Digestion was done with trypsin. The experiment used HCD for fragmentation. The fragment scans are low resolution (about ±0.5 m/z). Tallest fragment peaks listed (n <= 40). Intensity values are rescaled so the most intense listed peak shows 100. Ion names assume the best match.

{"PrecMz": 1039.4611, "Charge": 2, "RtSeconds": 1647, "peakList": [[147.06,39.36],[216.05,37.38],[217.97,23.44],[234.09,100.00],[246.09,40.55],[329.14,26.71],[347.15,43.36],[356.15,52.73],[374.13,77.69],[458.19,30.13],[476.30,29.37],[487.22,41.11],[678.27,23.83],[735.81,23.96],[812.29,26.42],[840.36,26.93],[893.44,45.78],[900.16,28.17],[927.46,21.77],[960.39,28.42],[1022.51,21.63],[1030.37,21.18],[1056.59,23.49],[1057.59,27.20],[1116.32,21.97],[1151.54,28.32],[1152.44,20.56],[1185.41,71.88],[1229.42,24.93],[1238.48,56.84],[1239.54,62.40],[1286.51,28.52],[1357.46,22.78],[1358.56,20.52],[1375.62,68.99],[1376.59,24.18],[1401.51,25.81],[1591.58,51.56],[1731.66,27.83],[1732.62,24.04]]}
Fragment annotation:
- 147.06: y1 +K
- 234.09: y2 +S
- 347.15: y3 +L
- 476.30: y4 +E
- 678.27: y6 +SD
- 893.44: y8 +TN
- 1022.51: y9 +E
- 1151.54: y10 +E
- 1238.48: y11 +S
- 1375.62: y12 +H
- 1591.58: y14 +TD
- 960.39: y17++ +SQL
- 246.09: b2 +[Carbamidomethyl]-TS
- 374.13: b3 +Q
- 487.22: b4 +L
- 840.36: b7 +TDH
- 927.46: b8 +S
- 1056.59: b9 +E
- 1185.41: b10 +E
- 1286.51: b11 +T
- 1731.66: b15
- 329.14: y3-H2O
- 458.19: y4-H2O
- 1357.46: y12-H2O
- 356.15: b3-H2O
- 217.97: a2
- 812.29: a7
- 1030.37: p-H2O++
- 1152.44: y10 13C
- 1376.59: y12 13C
- 1732.62: b15 13C
Call: [Carbamidomethyl]-TSQLTDHSEETNSDELSK [good]
Elemental formula: C82H132N24O39 | Intensity explained: 81% | Bond coverage: 15 of 17 | Observed mass: 2076.908 Da | Residues the ladder does not order: T5-D6, S13-D14